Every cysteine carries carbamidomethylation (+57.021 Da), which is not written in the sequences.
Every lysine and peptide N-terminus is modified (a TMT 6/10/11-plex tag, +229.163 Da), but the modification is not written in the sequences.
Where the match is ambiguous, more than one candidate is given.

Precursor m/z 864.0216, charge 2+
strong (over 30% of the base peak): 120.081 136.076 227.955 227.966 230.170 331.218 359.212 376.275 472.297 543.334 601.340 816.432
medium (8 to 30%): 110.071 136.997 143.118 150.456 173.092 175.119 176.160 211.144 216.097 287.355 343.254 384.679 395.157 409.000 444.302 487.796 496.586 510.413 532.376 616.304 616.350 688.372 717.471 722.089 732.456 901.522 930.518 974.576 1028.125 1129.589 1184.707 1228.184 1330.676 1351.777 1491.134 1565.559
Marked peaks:
230.170	tag ion
331.218	a1
359.212	b1
376.275	y1
444.302	a2
472.297	b2
487.796	y6^2
543.334	b3
717.471	y4
974.576	y6
1184.707	y8
1351.777	b10
Ranking: {"ELAPLQELIDK": 0.98}
Mods: only the fixed ones
Elemental formula: C73[13C]8H137N15[15N]2O23
Matched intensity: 39%
Bond coverage: 6 of 10
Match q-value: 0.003
Protein match: MOB kinase activator-like 1 (mats, Q95RA8)
Residues: 200-210
Species: Drosophila melanogaster
Measured neutral mass: 1726.029 Da
Stretches of unproven order: P4-L5, Q6-E7, L8-D10

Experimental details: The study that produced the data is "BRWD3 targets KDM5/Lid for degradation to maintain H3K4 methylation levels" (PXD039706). Sample: Drosophila melanogaster. Experimental condition: material: embryos; time: 18-24 h after egg laying; extract: anti-HA immunoprecipitation; mixed conditions: BRWD3-HA IP and Oregon-R control IP, 3 replicates each. Protease used: trypsin. MS instrument: Orbitrap Fusion | fragmentation: HCD.